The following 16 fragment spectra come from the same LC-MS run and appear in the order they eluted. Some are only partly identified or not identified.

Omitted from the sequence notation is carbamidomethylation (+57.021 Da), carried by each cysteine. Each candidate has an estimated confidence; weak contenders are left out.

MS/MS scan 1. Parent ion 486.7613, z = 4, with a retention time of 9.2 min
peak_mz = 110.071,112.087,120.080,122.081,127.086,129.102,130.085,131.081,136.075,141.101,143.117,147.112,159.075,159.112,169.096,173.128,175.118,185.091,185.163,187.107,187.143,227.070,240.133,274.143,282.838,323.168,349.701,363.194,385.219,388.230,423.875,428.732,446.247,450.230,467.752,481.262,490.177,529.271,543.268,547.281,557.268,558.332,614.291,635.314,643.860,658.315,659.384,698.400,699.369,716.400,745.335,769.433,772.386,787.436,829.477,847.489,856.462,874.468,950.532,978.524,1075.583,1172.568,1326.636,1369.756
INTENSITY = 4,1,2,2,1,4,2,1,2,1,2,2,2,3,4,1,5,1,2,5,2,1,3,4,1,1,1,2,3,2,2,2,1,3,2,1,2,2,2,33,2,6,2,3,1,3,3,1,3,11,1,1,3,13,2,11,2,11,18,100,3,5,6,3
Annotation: 175.118 y1+ +R, 363.194 y3+ +ST, 450.230 y4+ +S, 547.281 y5+ +P, 274.143 y5++, 772.386 y7+ +PQ, 847.489 b8+, 978.524 b9+ +M, 1075.583 b10+ +P, 699.369 b13++ +PPQ, 529.271 y5-H2O+, 658.315 y6-NH3+, 829.477 b8-H2O+, 481.262 b9-NH3++, 950.532 a9+, 141.101 int PA-CO, 169.096 int PA, 185.091 int PS, 240.133 int APA, 323.168 int PPQ, 112.087 R-NH3 immonium
Peptide candidates:
- RPAPARPTMPPPQPSSTR, high
Molecular formula: C83H138N28O24S; Explained intensity: 62%; Backbone bonds with an ion: 8 of 17; Precursor neutral mass: 1943.016 Da
Another precursor seems to contribute: VSAGTAVVNR, charge 2, m/z 487.27; its peaks: 187.107 b2+, 388.230 y3+, 558.332 y5+, 659.384 y6+, 716.400 y7+, 787.436 y8+, 874.468 y9+

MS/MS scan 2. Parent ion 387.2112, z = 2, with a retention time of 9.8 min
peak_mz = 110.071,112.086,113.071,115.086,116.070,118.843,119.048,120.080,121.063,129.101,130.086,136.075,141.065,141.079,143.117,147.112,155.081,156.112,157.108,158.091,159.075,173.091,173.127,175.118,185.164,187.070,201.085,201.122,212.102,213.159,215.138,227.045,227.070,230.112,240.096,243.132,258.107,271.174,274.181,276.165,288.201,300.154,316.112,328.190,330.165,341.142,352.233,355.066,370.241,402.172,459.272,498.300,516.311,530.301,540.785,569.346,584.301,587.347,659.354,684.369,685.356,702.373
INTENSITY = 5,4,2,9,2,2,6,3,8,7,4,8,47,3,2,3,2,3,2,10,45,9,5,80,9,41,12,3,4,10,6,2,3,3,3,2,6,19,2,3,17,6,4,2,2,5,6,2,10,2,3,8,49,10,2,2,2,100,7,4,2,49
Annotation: 175.118 y1+ +R, 288.201 y2+ +L, 516.311 y4+ +EV, 587.347 y5+ +A, 702.373 y6+ +D, 187.070 b2+ +AD, 258.107 b3+ +A, 157.108 y1-H2O+, 158.091 y1-NH3+, 271.174 y2-NH3+, 370.241 y3-NH3+, 498.300 y4-H2O+, 684.369 y6-H2O+, 240.096 b3-H2O+, 159.075 a2+, 230.112 a3+, 173.091 int AE-CO, 185.164 int VL-CO, 201.085 int AE, 213.159 int VL, 300.154 int AEV, 316.112 int DAE, 112.086 R-NH3 immonium
Peptide candidates:
- ADAEVLR, very high
Molecular formula: C32H56N10O12; Explained intensity: 72%; Backbone bonds with an ion: 5 of 6; Precursor neutral mass: 772.408 Da

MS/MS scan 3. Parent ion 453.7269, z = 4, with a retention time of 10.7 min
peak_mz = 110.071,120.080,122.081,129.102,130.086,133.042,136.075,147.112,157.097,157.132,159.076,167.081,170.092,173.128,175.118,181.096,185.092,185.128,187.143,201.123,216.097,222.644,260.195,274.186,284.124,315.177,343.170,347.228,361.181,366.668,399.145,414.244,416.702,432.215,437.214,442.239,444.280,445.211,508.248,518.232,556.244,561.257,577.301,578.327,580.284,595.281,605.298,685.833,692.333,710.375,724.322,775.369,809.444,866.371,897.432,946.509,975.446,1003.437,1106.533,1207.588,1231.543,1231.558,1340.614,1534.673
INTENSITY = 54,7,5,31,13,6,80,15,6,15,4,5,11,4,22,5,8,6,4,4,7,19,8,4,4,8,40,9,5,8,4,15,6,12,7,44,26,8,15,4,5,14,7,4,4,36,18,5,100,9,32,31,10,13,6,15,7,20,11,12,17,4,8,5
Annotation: 147.112 y1+ +K, 260.195 y2+ +L, 347.228 y3+ +S, 444.280 y4+ +P, 222.644 y4++, 710.375 y6+ +EH, 809.444 y7+ +V, 946.509 y8+ +H, 1106.533 y9+ +C, 1207.588 y10+ +T, 685.833 y11++ +Y, 343.170 b3+ +RGE, 442.239 b4+ +V, 605.298 b5+ +Y, 866.371 b7+ +TC, 1003.437 b8+ +H, 1231.558 b10+ +VE, 518.232 b13+++ +HPS, 129.102 y1-H2O+, 130.086 y1-NH3+, 595.281 y10-H2O++, 724.322 b12-H2O++, 1534.673 b13-H2O+, 315.177 a3+, 414.244 a4+, 975.446 a8+, 157.097 int PS-CO, 167.081 int PS-H2O, 173.128 int SL-CO, 185.092 int PS, 201.123 int SL, 399.145 int TCH, 110.071 H immonium, 133.042 C(cam) immonium, 136.075 Y immonium
Peptide candidates:
- RGEVYTCHVEHPSLK, very high
Molecular formula: C78H122N24O24S; Explained intensity: 63%; Backbone bonds with an ion: 12 of 14; Precursor neutral mass: 1810.878 Da

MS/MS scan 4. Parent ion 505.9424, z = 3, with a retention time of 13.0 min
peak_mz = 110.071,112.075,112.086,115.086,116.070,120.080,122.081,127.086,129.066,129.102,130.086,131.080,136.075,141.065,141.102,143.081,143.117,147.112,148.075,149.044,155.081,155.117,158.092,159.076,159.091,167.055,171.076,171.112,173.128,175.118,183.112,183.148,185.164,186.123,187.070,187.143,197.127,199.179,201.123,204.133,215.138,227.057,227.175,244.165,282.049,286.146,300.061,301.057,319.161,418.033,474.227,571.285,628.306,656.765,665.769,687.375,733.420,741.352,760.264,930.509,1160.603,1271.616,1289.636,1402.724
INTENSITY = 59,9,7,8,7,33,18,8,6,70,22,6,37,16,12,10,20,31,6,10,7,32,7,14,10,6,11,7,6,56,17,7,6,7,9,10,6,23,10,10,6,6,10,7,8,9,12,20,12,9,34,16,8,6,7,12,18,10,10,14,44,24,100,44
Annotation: 175.118 y1+ +R, 687.375 y7+, 930.509 y9+ +SR, 1160.603 y11+ +TE, 1289.636 y12+ +E, 1402.724 y13+ +L, 227.175 b2+ +LL, 158.092 y1-NH3+, 1271.616 y12-H2O+, 199.179 a2+, 474.227 int TESR, 112.086 R-NH3 immonium
Peptide candidates:
- LLETESRPSVAASR, high
Molecular formula: C63H110N20O23; Explained intensity: 34%; Backbone bonds with an ion: 6 of 13; Precursor neutral mass: 1514.805 Da

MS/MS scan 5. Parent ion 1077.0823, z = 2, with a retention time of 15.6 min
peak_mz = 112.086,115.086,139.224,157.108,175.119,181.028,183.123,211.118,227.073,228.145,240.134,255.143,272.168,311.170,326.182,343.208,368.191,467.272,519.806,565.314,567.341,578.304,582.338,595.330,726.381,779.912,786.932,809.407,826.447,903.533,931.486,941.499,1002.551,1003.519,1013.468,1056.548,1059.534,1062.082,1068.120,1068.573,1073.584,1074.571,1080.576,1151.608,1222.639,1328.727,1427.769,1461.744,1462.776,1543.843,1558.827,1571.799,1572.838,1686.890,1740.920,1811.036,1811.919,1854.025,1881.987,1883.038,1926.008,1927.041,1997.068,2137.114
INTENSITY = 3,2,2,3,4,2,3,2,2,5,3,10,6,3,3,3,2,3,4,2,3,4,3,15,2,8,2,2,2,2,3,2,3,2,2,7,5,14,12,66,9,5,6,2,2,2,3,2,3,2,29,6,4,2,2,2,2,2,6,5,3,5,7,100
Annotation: 175.119 y1+ +R, 272.168 y2+ +P, 343.208 y3+ +A, 582.338 y6+ +PAA, 726.381 y8+ +GS, 1080.576 y12+, 1151.608 y13+ +A, 1222.639 y14+ +A, 1558.827 y18+, 779.912 y18++, 1686.890 y19+ +Q, 1926.008 y22+ +PAA, 1997.068 y23+ +A, 228.145 b2+ +RA, 467.272 b5+ +PAA, 595.330 b6+ +Q, 1002.551 b11+, 1073.584 b12+ +A, 1427.769 b16+, 1881.987 b22+, 941.499 b22++, 157.108 y1-H2O+, 255.143 y2-NH3+, 326.182 y3-NH3+, 565.314 y6-NH3+, 1740.920 y20-NH3+, 1811.919 y21-NH3+, 211.118 b2-NH3+, 578.304 b6-NH3+, 1056.548 b12-NH3+, 1068.573 p-NH3++, 240.134 int APA, 311.170 int APAA, 368.191 int PAAQ, 112.086 R-NH3 immonium
Peptide candidates:
- RAPAAQPPAAAAPSAVGSPAAAPR, very high
Molecular formula: C93H153N31O28; Explained intensity: 54%; Backbone bonds with an ion: 12 of 23; Precursor neutral mass: 2152.150 Da

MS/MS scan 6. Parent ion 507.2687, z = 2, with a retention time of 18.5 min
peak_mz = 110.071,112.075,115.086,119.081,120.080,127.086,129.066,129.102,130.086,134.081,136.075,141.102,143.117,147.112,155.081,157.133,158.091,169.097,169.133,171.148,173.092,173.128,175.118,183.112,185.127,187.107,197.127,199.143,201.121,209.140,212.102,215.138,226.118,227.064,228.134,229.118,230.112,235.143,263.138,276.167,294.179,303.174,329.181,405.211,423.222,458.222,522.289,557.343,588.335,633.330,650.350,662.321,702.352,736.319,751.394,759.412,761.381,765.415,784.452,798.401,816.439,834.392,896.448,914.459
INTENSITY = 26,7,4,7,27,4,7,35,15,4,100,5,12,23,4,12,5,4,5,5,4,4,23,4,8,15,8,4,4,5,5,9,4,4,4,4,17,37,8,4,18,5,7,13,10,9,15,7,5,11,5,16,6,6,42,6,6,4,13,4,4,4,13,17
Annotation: 147.112 y1+ +K, 294.179 y2+ +F, 423.222 y3+ +E, 522.289 y4+ +V, 650.350 y5+ +Q, 751.394 y6+ +T, 914.459 y7+ +Y, 263.138 b2+ +VY, 129.102 y1-H2O+, 130.086 y1-NH3+, 405.211 y3-H2O+, 896.448 y7-H2O+, 235.143 a2+, 201.121 int VE-CO, 212.102 int TQ-H2O, 228.134 int QV, 229.118 int VE, 230.112 int TQ, 329.181 int TQV, 458.222 int TQVE, 120.080 F immonium, 136.075 Y immonium
Peptide candidates:
- VYTQVEFK, very high
Molecular formula: C48H72N10O14; Explained intensity: 59%; Backbone bonds with an ion: 7 of 7; Precursor neutral mass: 1012.523 Da

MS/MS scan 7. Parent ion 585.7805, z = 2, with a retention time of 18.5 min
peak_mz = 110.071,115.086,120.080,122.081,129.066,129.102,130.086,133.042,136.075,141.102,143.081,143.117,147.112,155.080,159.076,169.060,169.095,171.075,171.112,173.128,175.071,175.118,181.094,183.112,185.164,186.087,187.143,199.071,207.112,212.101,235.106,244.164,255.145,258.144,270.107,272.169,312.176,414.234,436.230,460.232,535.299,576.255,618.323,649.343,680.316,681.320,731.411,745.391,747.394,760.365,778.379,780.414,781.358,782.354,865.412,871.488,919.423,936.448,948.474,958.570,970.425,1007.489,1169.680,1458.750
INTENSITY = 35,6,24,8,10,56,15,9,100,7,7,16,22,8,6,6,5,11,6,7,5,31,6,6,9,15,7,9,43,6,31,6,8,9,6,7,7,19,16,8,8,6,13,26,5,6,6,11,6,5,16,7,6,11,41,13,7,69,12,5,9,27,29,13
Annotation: 175.118 y1+ +R, 436.230 y3+ +FN, 535.299 y4+ +V, 649.343 y5+ +N, 778.379 y6+ +E, 865.412 y7+ +S, 936.448 y8+ +A, 1007.489 y9+ +A, 235.106 b2+ +YA, 760.365 y6-H2O+, 919.423 y8-NH3+, 207.112 a2+, 115.086 int AA-CO, 143.081 int AA, 159.076 int AS, 120.080 F immonium, 136.075 Y immonium
Peptide candidates:
- YAASENVFNR, very high
Molecular formula: C51H75N15O17; Explained intensity: 47%; Backbone bonds with an ion: 8 of 9; Precursor neutral mass: 1169.546 Da

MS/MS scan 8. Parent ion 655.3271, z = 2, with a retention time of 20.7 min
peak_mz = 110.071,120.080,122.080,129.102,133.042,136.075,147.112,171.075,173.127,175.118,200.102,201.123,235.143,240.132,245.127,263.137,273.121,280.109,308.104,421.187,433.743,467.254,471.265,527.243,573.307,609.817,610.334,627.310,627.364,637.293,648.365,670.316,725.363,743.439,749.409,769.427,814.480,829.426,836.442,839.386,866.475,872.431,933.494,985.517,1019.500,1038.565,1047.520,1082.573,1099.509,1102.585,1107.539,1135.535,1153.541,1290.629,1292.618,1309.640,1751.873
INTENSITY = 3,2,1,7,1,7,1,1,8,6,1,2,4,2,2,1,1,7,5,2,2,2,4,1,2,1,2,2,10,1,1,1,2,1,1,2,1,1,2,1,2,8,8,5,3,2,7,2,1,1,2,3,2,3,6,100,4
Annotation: 175.118 y1+ +R, 471.265 y4+ +PAQ, 627.364 y5+ +R, 308.104 b2+ +CF, 421.187 b3+ +I, 839.386 b6+ +FDR, 1135.535 b9+ +PAQ, 610.334 y5-NH3+, 725.363 y6-NH3+, 872.431 y7-NH3+, 985.517 y8-NH3+, 133.042 a1+, 280.109 a2+, 1107.539 a9+, 1309.640 p+, 120.080 F immonium
Peptide candidates:
- CFIFDRPAQR, very high
Molecular formula: C58H88N18O15S; Explained intensity: 61%; Backbone bonds with an ion: 5 of 9; Precursor neutral mass: 1308.640 Da
Another precursor seems to contribute: VNPFRPGDSEPPVAAGAQR, charge 3, m/z 655.67; its peaks: 573.307 y6+, 769.427 y8+, 866.475 y9+, 1099.509 b10+, 1751.873 y17+

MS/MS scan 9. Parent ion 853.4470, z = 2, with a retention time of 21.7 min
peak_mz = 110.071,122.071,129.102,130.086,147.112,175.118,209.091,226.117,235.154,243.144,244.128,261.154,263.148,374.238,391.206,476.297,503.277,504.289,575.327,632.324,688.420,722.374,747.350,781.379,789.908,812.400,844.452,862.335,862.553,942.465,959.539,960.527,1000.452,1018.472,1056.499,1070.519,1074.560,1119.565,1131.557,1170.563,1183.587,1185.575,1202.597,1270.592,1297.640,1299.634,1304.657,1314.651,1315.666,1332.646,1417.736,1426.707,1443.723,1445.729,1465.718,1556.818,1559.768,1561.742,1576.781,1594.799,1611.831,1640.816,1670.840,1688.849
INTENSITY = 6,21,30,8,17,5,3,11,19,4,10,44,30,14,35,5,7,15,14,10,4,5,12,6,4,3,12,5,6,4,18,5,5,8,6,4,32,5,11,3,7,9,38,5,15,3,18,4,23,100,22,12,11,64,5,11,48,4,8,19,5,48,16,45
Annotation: 147.112 y1+ +K, 374.238 y4+ +GGI, 632.324 y7+ +GNS, 960.527 b9+, 1074.560 b10+ +N, 1131.557 b11+ +G, 1332.646 b13+ +NS, 1559.768 b16+ +GGI, 129.102 y1-H2O+, 130.086 y1-NH3+, 1314.651 b13-H2O+, 1304.657 a13+, 844.452 p-H2O++
Peptide candidates:
- QIPPLGPQENGNSGGIK, high
Molecular formula: C73H120N22O25; Explained intensity: 31%; Backbone bonds with an ion: 5 of 16; Precursor neutral mass: 1704.879 Da

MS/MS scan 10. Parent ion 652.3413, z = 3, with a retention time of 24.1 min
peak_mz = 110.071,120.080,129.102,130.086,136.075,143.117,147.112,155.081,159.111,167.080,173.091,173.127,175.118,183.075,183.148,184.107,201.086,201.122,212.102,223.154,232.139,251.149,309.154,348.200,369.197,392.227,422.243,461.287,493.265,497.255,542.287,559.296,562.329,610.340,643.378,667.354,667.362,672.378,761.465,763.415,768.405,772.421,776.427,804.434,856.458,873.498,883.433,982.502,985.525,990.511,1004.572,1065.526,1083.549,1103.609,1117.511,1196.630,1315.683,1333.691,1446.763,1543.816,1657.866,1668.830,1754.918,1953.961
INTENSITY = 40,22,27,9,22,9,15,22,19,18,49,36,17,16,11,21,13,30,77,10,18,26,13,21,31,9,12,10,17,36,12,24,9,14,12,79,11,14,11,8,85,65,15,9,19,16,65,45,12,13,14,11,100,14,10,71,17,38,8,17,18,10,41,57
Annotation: 175.118 y1+ +R, 232.139 y2+ +G, 369.197 y3+ +H, 497.255 y4+ +Q, 610.340 y5+ +L, 667.362 y6+ +G, 768.405 y7+ +T, 883.433 y8+ +D, 982.502 y9+ +V, 1083.549 y10+ +T, 1196.630 y11+ +L, 1333.691 y12+ +H, 667.354 y12++, 1446.763 y13+ +I, 1543.816 y14+ +P, 772.421 y14++, 1657.866 y15+ +N, 1754.918 y16+ +P, 201.086 b2+ +EA, 1315.683 y12-H2O+, 763.415 y14-H2O++, 183.075 b2-H2O+, 173.091 a2+, 173.127 int TV-CO, 184.107 int PN-CO, 201.122 int TV, 212.102 int PN, 223.154 int IH-CO, 251.149 int IH, 309.154 int PNP, 348.200 int PIH, 461.287 int PIHL, 559.296 int PNPIH, 562.329 int PIHLT, 672.378 int PNPIHL, 110.071 H immonium
Peptide candidates:
- EAPNPIHLTVDTGLQHGR, very high
Molecular formula: C84H135N27O27; Explained intensity: 73%; Backbone bonds with an ion: 16 of 17; Precursor neutral mass: 1954.002 Da

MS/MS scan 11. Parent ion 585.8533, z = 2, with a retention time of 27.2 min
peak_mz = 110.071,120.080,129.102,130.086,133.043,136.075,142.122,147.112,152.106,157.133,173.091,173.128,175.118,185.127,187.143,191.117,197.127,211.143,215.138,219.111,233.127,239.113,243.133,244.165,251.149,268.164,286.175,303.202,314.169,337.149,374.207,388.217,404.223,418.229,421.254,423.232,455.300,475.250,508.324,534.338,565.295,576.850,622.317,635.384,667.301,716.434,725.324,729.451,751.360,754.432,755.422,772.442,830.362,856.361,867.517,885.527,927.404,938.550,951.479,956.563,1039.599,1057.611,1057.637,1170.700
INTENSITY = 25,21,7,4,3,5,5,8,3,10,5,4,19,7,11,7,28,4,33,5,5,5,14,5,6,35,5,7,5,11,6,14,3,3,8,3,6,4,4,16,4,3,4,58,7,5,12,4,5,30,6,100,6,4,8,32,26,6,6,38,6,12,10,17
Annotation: 175.118 y1+ +R, 421.254 y3+ +FV, 534.338 y4+ +L, 635.384 y5+ +T, 772.442 y6+ +H, 885.527 y7+ +L, 956.563 y8+ +A, 1057.611 y9+ +T, 215.138 b2+ +LT, 286.175 b3+ +A, 404.223 y3-NH3+, 754.432 y6-H2O+, 755.422 y6-NH3+, 867.517 y7-H2O+, 938.550 y8-H2O+, 1039.599 y9-H2O+, 197.127 b2-H2O+, 268.164 b3-H2O+, 187.143 a2+, 576.850 p-H2O++, 1170.700 p+, 157.133 int AL-CO, 173.091 int TA, 185.127 int AL, 239.113 int HT, 251.149 int LH, 423.232 int TALH, 110.071 H immonium, 120.080 F immonium
Peptide candidates:
- LTALHTLFVR, very high
Molecular formula: C55H91N15O13; Explained intensity: 71%; Backbone bonds with an ion: 8 of 9; Precursor neutral mass: 1169.692 Da
Another precursor seems to contribute: LEAMCFDGVK, charge 2, m/z 585.27; its peaks: 147.112 y1+, 243.133 b2+, 303.202 y3+, 314.169 b3+, 418.229 y4+, 565.295 y5+, 725.324 y6+, 856.361 y7+, 927.404 y8+

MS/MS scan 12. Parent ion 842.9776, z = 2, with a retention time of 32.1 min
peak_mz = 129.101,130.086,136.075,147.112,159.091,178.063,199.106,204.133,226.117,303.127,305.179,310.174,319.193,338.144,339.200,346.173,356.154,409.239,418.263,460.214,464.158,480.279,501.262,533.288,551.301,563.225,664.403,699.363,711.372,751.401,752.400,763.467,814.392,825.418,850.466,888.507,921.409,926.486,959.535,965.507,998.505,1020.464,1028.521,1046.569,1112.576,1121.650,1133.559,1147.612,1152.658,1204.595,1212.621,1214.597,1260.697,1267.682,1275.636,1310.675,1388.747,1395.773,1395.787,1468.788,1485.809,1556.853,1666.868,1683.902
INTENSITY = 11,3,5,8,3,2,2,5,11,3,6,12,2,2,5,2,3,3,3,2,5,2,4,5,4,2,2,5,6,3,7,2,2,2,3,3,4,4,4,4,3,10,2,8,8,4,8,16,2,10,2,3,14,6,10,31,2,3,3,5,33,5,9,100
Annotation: 147.112 y1+ +K, 204.133 y2+ +G, 305.179 y3+ +T, 418.263 y4+ +L, 533.288 y5+ +D, 888.507 y8+ +ELI, 959.535 y9+ +A, 1046.569 y10+ +S, 1147.612 y11+ +T, 1260.697 y12+ +L, 1388.747 y13+ +Q, 1485.809 y14+ +P, 1556.853 y15+ +A, 926.486 b9+, 1152.658 b11+ +LI, 1267.682 b12+ +D, 129.101 y1-H2O+, 130.086 y1-NH3+, 1468.788 y14-NH3+, 339.200 int PQL
Peptide candidates:
- KAPQLTSAELIDLTGK, very high
Molecular formula: C74H129N19O25; Explained intensity: 32%; Backbone bonds with an ion: 14 of 15; Precursor neutral mass: 1683.941 Da
Another precursor seems to contribute: STGGAPTFNVTVTMTAK, charge 2, m/z 841.92; its peaks: 303.127 b4+, 319.193 y3+, 751.401 y7+, 850.466 y8+, 1212.621 y11+

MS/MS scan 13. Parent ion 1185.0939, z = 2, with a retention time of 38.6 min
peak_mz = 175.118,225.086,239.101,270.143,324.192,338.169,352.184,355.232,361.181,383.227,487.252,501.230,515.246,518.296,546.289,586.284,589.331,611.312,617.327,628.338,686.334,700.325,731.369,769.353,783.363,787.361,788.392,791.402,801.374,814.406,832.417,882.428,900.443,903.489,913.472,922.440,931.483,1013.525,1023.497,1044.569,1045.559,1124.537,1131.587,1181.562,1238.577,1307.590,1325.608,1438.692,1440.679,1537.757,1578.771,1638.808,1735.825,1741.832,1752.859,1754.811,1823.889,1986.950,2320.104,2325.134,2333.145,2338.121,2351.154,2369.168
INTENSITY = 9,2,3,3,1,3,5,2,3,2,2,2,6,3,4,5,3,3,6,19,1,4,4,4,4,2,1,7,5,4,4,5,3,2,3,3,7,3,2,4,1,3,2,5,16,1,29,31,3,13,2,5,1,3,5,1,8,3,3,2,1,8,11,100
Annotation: 175.118 y1+ +R, 1238.577 y11+, 1438.692 y13+ +TV, 931.483 b9+, 801.374 b8-NH3+, 913.472 b9-H2O+, 903.489 a9+, 2369.168 p+
Peptide candidates:
- FLDSNALGLTVAALSSYDPQMR, low
Precursor neutral mass: 2368.173 Da

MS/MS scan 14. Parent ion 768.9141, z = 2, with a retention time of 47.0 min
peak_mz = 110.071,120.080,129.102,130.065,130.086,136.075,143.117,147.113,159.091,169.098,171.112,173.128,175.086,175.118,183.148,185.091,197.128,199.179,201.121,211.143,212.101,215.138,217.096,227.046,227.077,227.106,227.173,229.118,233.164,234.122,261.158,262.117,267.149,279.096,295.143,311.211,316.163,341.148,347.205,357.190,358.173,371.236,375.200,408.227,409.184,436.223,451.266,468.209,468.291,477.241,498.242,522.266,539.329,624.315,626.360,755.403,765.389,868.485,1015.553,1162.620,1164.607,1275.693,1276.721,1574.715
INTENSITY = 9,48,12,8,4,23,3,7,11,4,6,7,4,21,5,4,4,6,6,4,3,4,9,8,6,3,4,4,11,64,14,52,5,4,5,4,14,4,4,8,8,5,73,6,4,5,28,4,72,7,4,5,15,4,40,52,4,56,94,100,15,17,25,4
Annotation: 175.118 y1+ +R, 371.236 y3+ +PV, 468.291 y4+ +P, 539.329 y5+ +A, 626.360 y6+ +S, 755.403 y7+ +E, 868.485 y8+ +L, 1015.553 y9+ +F, 1162.620 y10+ +F, 1275.693 y11+ +L, 262.117 b2+ +NF, 375.200 b3+ +L, 522.266 b4+ +F, 451.266 y4-NH3+, 357.190 b3-H2O+, 358.173 b3-NH3+, 765.389 b6-NH3+, 234.122 a2+, 347.205 a3+, 169.098 int AP, 197.128 int PV, 233.164 int FL-CO, 261.158 int FL, 267.149 int FF-CO, 295.143 int FF, 408.227 int FLF, 120.080 F immonium
Peptide candidates:
- NFLFFLESAPPVR, very high
Molecular formula: C75H109N17O18; Explained intensity: 76%; Backbone bonds with an ion: 10 of 12; Precursor neutral mass: 1535.814 Da

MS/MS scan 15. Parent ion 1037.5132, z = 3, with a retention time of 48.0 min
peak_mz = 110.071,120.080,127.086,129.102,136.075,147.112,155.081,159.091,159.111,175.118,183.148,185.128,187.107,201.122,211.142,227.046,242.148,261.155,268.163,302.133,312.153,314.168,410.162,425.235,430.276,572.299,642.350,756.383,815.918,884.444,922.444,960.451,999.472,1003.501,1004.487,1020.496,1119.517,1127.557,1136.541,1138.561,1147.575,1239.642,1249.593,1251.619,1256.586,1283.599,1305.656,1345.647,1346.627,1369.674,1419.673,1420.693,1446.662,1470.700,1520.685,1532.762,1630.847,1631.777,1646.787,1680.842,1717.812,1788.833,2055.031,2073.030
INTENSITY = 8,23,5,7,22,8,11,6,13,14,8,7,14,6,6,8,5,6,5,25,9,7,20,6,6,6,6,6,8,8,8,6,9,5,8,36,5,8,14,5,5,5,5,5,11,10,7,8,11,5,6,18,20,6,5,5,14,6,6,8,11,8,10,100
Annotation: 175.118 y1+ +R, 430.276 y4+ +AAL, 642.350 y6+ +PD, 756.383 y7+ +N, 884.444 y8+ +Q, 999.472 y9+ +D, 1136.541 y10+ +H, 1283.599 y11+ +F, 1446.662 y12+ +Y, 1646.787 y14+ +SI, 1717.812 y15+ +A, 1788.833 y16+ +A, 960.451 y17++ +M, 187.107 b2+ +SV, 302.133 b3+ +D, 1119.517 y10-NH3+, 1138.561 y20-NH3++, 159.111 a2+, 314.168 int VDV, 110.071 H immonium, 120.080 F immonium, 136.075 Y immonium
Peptide candidates:
- SVDVTNTTFLLMAASIYFHDQNPDAALR, very high
Molecular formula: C138H212N36O44S; Explained intensity: 36%; Backbone bonds with an ion: 15 of 27; Precursor neutral mass: 3109.518 Da

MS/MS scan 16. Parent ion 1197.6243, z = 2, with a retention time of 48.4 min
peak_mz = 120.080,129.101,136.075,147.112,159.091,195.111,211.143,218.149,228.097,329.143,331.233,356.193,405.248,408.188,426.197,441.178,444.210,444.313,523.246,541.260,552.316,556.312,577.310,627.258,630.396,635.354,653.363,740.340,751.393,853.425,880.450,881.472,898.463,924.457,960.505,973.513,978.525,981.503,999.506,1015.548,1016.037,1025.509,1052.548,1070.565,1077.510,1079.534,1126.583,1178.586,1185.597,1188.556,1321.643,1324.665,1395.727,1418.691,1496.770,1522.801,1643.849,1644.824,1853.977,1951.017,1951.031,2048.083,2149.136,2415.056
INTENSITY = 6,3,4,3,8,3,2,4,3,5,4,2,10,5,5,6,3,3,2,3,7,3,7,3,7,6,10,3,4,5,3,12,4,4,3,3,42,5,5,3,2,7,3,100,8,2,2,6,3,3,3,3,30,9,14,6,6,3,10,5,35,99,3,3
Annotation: 147.112 y1+ +K, 218.149 y2+ +A, 331.233 y3+ +L, 444.313 y4+ +L, 630.396 y5+ +W, 973.513 y8+ +PMD, 1070.565 y9+ +P, 1185.597 y10+ +D, 1395.727 y12+ +PL, 1496.770 y13+ +T, 1643.849 y14+ +F, 1853.977 y16+ +PI, 1951.031 y17+ +P, 2048.083 y18+ +P, 2149.136 y19+ +T, 444.210 b5+, 541.260 b6+ +P, 751.393 b8+ +PI, 898.463 b9+ +F, 999.506 b10+ +T, 1324.665 b13+ +PLD, 129.101 y1-H2O+, 1052.548 y9-H2O+, 1015.548 y18-H2O++, 1016.037 y18-NH3++, 228.097 b3-H2O+, 329.143 b4-H2O+, 426.197 b5-H2O+, 523.246 b6-H2O+, 880.450 b9-H2O+, 981.503 b10-H2O+, 195.111 int PP, 211.143 int PI, 405.248 int PPPI, 441.178 int DPPM, 552.316 int PPPIF, 556.312 int PPIFT, 627.258 int PPMDW, 653.363 int PPPIFT, 740.340 int PPMDWL, 120.080 F immonium, 159.091 W immonium
Peptide candidates:
- TGSTPPPIFTPLDPPMDWLLAK, very high
Molecular formula: C113H172N24O31S; Explained intensity: 75%; Backbone bonds with an ion: 15 of 21; Precursor neutral mass: 2393.234 Da

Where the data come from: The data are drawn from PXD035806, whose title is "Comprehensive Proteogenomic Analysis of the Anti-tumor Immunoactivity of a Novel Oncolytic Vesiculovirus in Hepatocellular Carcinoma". Material from Mus musculus was analysed. Proteomic profiling of mouse tumor and tissue samples after treatment with the oncolytic Jurona virus in hepatocellular carcinoma models. Treated tumors are compared with PBS-injected controls, and some groups also received anti-PD-1. Experimental condition: extract: FFPE tissue, SDS lysis, FASP trypsin digestion. Proteins were digested with trypsin. Recorded on Orbitrap Exploris 480.